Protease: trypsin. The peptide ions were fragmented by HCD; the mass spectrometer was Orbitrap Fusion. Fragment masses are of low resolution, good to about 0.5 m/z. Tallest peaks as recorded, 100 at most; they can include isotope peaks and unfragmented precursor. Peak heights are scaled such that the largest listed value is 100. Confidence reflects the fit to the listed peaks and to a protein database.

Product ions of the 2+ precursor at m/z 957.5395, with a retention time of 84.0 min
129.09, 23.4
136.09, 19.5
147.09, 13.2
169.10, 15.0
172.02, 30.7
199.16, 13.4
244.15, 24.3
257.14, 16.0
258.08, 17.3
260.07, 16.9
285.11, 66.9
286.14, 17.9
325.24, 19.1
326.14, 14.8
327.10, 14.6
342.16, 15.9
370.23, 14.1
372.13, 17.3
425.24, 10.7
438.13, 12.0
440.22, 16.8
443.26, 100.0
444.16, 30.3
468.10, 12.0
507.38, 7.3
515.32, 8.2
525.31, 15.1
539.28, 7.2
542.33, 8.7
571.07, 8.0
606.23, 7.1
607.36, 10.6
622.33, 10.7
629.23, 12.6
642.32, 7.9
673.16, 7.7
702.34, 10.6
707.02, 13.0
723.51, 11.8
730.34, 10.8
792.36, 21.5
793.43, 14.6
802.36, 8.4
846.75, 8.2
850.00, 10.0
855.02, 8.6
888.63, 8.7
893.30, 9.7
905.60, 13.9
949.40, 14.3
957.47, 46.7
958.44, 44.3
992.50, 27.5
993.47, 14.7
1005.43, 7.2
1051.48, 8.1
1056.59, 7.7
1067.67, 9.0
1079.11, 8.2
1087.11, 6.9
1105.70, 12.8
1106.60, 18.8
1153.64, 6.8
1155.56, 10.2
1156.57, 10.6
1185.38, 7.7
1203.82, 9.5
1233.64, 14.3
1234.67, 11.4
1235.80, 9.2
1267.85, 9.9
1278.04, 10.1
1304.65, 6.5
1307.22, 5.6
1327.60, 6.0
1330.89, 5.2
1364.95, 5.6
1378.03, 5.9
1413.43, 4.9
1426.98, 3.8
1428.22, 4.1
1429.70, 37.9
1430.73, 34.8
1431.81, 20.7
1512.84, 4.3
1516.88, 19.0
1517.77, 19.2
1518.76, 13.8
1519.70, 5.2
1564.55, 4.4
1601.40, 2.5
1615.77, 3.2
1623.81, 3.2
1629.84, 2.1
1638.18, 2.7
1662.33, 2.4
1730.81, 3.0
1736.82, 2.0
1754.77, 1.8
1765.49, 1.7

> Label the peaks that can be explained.
ion	m/z
y1 +K	147.09
y4 +PAQ	443.26
y5 +V	542.33
y6 +S	629.23
y8 +IY	905.60
y9 +S	992.50
y11 +QL	1233.64
y13 +PV	1429.70
y14 +S	1516.88
y15 +L	1629.84
b2 +GN	172.02
b3 +L	285.11
y1-H2O	129.09
y2-NH3	258.08
y4-H2O	425.24
y5-NH3	525.31
a4	370.23
a3 or y2-H2O	257.14
y7 or b8-NH3	792.36
imm. Y	136.09
y4 iso1	444.16
y9 iso1	993.47
y11 iso1	1234.67
y13 iso1	1430.73
y14 iso1	1517.77

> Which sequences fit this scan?
GNLLSPVQLSIYSVPAQK (confidence 99%)

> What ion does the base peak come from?
The signal at m/z 443.26 is annotated y4: the last 4 residues (PAQK), charge 1+.